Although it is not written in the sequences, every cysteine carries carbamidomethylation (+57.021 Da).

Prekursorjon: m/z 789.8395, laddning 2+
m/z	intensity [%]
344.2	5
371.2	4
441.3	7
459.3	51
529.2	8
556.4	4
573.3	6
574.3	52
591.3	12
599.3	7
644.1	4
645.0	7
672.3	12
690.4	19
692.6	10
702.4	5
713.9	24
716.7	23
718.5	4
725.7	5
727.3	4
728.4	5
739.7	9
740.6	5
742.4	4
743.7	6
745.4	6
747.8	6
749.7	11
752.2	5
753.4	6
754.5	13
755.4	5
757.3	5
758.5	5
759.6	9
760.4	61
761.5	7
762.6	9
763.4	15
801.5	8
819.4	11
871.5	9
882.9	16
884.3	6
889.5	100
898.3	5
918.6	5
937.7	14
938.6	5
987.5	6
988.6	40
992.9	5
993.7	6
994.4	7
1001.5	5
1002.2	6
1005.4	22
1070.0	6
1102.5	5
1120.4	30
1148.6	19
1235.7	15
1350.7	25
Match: VEDSCVEWDPTGGK
Estimated confidence: 99%
Modifications: only the fixed ones
Monoisotopic mass: 1577.6668 Da
Mass error: -1.5 ppm
Backbone bonds with an ion: 8 of 13
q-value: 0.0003
Observed mass: 1577.664 Da
Stretches of unproven order: V1-E2, P10-K14
Peak identities:
- 889.5: y8
- 760.4: y7
- 574.3: y6
- 459.3: y5
- 988.6: y9
- 1120.4: b9
- 1350.7: y12
- 1005.4: b8
- 1148.6: y10
- 690.4: b6
- 1235.7: y11
- 672.3: b6-H2O
- 591.3: b5
- 819.4: b7
- 871.5: y8-H2O
- 801.5: b7-H2O
- 761.5: y7 iso1
- 441.3: y5-H2O
- 573.3: b5-H2O
- 987.5: b8-H2O
- 1102.5: b9-H2O
- 742.4: y7-H2O
- 556.4: y6-H2O

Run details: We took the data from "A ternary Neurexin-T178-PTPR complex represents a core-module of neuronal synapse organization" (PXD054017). Species in the dataset: Mus musculus and Rattus norvegicus. Sample conditions: material: brain membrane fraction; treatment: affinity purification with anti-TAFA2; method: Orbitrap Elite, CID top10. Digestion was done with trypsin. Fragmented by CID. Fragments were measured at unit resolution, so match them within 0.5 m/z.